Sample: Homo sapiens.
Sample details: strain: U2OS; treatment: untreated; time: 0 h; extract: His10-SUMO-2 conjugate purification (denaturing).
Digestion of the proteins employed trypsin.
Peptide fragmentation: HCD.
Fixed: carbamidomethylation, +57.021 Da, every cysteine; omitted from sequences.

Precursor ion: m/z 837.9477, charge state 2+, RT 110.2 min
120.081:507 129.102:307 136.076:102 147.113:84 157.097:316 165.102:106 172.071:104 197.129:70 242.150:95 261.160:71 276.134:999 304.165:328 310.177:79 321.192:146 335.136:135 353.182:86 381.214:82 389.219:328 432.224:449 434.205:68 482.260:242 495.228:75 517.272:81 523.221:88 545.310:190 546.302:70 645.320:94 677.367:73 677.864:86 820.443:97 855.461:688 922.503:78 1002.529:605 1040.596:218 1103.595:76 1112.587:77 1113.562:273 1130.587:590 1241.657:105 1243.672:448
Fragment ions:
- y1, 147.113
- y2, 310.177
- y3, 381.214
- y4, 482.260
- y5, 645.320
- y7, 855.461
- y8, 1002.529
- y9, 1130.587
- y10, 1243.672
- b1, 157.097
- b2, 304.165
- b3, 432.224
- b4, 545.310
- b6, 820.443
- y9-H2O, 1112.587
- y9-NH3, 1113.562
- y11-H2O++, 677.367
- a1, 129.102
- int. QI, 242.150
- int. FQ, 276.134
- int. FQI, 389.219
- immonium F, 120.081
- immonium Y, 136.076
- y11-H2O++ isotope, 677.864
Hits: {"[Carbamyl]-IFQIQFPLYTAYK": "99%"}
Formula: C83H119N17O20
Theoretical neutral mass: 1673.8817 Da
Mass error: -0.5 ppm
Bonds covered: 11 of 12
Protein: Ubiquitin carboxyl-terminal hydrolase 34 (USP34, Q70CQ2)
Position in protein: 164-176
Organism: Homo sapiens
Neutral mass: 1673.881 Da
Order taken from the database: P7-L8